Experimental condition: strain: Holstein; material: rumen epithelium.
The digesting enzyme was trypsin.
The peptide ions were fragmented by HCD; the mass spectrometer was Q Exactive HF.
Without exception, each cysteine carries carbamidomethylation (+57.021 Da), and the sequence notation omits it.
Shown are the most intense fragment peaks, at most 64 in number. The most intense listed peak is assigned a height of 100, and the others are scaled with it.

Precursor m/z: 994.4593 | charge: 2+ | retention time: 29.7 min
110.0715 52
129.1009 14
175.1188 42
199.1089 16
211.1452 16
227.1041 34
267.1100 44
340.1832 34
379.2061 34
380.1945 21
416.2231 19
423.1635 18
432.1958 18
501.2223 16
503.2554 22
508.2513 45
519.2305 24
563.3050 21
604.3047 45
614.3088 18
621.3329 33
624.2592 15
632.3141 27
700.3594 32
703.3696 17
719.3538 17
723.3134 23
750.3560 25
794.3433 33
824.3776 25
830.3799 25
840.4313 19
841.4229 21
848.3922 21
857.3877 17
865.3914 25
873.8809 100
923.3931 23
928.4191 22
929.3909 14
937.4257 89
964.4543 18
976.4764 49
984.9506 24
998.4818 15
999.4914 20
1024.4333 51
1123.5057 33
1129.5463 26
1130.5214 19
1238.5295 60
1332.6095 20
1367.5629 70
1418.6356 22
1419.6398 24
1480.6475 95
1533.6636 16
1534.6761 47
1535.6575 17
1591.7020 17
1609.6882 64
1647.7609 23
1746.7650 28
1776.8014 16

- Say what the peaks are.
  175.1188: y1 +R
723.3134: y6
794.3433: y7 +A
923.3931: y8 +E
1024.4333: y9 +T
1123.5057: y10 +V
1238.5295: y11 +D
1367.5629: y12 +E
1480.6475: y13 +L
1609.6882: y14 +E
1746.7650: y15 +H
873.8809: y15(2+)
379.2061: b3 +LQH
508.2513: b4 +E
621.3329: b5 +L
865.3914: b7 +ED
964.4543: b8 +V
1591.7020: y14-18
929.3909: y16-17(2+)
604.3047: b5-17
848.3922: b7-17
267.1100: internal HE
380.1945: internal HEL
110.0715: Imm-H

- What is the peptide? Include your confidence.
  LQHELEDVTEASESMNR (secure)
Probably co-isolated: IPEIDSSDMSAHVTSPSGR (2+), giving b2 211.1452, b3 340.1832, y4 416.2231, y5 503.2554, y7 703.3696, y8 840.4313, b8 857.3877, y14 1418.6356, y15 1533.6636